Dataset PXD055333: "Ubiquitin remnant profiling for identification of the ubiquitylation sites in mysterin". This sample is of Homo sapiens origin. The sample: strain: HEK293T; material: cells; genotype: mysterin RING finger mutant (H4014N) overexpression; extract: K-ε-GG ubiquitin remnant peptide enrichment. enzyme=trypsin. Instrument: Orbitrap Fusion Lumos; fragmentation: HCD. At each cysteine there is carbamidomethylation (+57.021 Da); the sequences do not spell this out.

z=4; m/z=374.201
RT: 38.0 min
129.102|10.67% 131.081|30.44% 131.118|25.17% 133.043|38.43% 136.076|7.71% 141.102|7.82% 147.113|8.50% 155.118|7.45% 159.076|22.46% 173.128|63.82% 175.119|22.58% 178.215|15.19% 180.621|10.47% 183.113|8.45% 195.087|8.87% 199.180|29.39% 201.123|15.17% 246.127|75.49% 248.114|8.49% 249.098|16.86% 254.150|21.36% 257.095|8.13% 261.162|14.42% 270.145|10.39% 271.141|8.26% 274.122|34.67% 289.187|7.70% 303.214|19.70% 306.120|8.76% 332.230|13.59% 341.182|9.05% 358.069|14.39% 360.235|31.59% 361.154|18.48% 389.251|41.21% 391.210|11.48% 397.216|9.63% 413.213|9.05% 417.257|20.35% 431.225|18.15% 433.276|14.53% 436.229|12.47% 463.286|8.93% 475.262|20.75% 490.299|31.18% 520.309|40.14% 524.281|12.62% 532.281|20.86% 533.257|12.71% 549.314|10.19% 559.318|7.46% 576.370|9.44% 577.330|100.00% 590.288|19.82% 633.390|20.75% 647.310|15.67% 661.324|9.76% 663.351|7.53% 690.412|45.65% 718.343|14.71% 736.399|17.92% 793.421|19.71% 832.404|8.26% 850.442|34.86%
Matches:
  LLQHGINADDK(gg)R | 0.90
Modifications: a diglycine remnant of ubiquitin on K11; Calculated monoisotopic mass: 1492.7746 Da; Matched intensity: 12%; Bond coverage: 6 of 11; Taxon: Homo sapiens; Order not fixed by the main ion series: L1-G5, I6-N7
Fragment annotation:
129.102|10.67%(unassigned) 131.081|30.44%(unassigned) 131.118|25.17%(unassigned) 133.043|38.43%(unassigned) 136.076|7.71%(unassigned) 141.102|7.82%(unassigned) 147.113|8.50%(unassigned) 155.118|7.45%(unassigned) 159.076|22.46%(unassigned) 173.128|63.82%(unassigned) 175.119|22.58%(y1) 178.215|15.19%(unassigned) 180.621|10.47%(unassigned) 183.113|8.45%(unassigned) 195.087|8.87%(unassigned) 199.180|29.39%(a2) 201.123|15.17%(unassigned) 246.127|75.49%(unassigned) 248.114|8.49%(unassigned) 249.098|16.86%(unassigned) 254.150|21.36%(unassigned) 257.095|8.13%(unassigned) 261.162|14.42%(unassigned) 270.145|10.39%(unassigned) 271.141|8.26%(unassigned) 274.122|34.67%(unassigned) 289.187|7.70%(unassigned) 303.214|19.70%(unassigned) 306.120|8.76%(unassigned) 332.230|13.59%(unassigned) 341.182|9.05%(unassigned) 358.069|14.39%(unassigned) 360.235|31.59%(unassigned) 361.154|18.48%(unassigned) 389.251|41.21%(unassigned) 391.210|11.48%(unassigned) 397.216|9.63%(unassigned) 413.213|9.05%(unassigned) 417.257|20.35%(y2) 431.225|18.15%(unassigned) 433.276|14.53%(unassigned) 436.229|12.47%(unassigned) 463.286|8.93%(unassigned) 475.262|20.75%(b4-NH3) 490.299|31.18%(unassigned) 520.309|40.14%(unassigned) 524.281|12.62%(unassigned) 532.281|20.86%(y3) 533.257|12.71%(unassigned) 549.314|10.19%(b5) 559.318|7.46%(unassigned) 576.370|9.44%(unassigned) 577.330|100.00%(unassigned) 590.288|19.82%(unassigned) 633.390|20.75%(unassigned) 647.310|15.67%(y4) 661.324|9.76%(unassigned) 663.351|7.53%(unassigned) 690.412|45.65%(unassigned) 718.343|14.71%(y5) 736.399|17.92%(unassigned) 793.421|19.71%(unassigned) 832.404|8.26%(unassigned) 850.442|34.86%(unassigned)